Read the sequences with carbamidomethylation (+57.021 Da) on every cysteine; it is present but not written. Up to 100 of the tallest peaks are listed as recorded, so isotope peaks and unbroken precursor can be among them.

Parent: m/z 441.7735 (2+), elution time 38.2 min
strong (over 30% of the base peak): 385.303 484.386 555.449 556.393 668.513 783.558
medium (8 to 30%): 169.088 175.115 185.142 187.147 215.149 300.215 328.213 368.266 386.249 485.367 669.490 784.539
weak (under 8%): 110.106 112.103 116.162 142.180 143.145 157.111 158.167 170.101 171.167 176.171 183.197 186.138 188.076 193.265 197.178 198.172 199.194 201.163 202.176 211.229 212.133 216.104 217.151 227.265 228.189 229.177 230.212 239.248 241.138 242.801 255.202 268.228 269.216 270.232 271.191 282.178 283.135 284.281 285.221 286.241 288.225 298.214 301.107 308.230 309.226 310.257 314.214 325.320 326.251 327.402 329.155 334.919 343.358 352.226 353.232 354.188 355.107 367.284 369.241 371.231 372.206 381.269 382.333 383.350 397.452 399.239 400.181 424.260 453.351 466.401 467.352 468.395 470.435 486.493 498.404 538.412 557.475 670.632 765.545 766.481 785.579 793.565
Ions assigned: -
ID: VDIAVPLR
Probability correct: 60%
Neutral mass: 881.532 Da

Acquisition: Conditions of this sample: run type: standard. Fragmentation mode: HCD. No biological sample was used; the peptides were synthesised.